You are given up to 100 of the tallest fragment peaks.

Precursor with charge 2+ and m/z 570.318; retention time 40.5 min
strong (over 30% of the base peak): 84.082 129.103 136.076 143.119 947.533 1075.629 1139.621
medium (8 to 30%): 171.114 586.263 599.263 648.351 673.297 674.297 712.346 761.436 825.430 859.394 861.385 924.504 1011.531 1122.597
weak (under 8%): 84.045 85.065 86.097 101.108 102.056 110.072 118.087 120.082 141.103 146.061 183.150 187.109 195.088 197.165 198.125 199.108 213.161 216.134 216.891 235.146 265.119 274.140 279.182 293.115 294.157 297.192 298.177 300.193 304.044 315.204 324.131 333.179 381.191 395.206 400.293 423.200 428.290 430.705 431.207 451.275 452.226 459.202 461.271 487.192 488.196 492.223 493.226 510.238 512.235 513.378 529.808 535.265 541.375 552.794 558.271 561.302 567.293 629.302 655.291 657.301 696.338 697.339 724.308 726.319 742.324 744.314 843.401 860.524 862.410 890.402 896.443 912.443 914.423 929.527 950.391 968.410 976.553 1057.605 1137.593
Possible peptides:
1. KSVLIM[+15.9949]GRGY, 0.99
Modified residues: oxidation on M6
Monoisotopic mass: 1138.6169 Da
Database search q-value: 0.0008
Organism: Homo sapiens
Observed mass: 1138.621 Da
Explained peaks: 84.082: K-NH3 immonium, 86.097: L/I immonium, 101.108: a1, 136.076: Y immonium, 198.125: b2-H2O, 199.108: b2-NH3, 216.134: b2, 297.192: b3-H2O, 298.177: b3-NH3, 315.204: b3, 395.206: y3, 400.293: a4, 428.290: b4, 451.275: b8^2, 452.226: y4, 513.378: a5, 535.265: y5-CH4SO, 541.375: b5, 599.263: y5, 648.351: y6-CH4SO, 712.346: y6, 761.436: y7-CH4SO, 825.430: y7, 924.504: y8, 947.533: y9-CH4SO, 1011.531: y9, 1139.621: precursor

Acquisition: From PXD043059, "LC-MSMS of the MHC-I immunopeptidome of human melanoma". Material from Homo sapiens was analysed. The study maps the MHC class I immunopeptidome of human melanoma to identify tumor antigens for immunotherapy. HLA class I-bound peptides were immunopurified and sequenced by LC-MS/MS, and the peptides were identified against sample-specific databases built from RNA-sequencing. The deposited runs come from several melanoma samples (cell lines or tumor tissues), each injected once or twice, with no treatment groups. Recorded for this sample: extract: MHC class I immunoprecipitated peptides. Sample preparation did not include digestion with a protease. Mass spectrometer: orbitrap.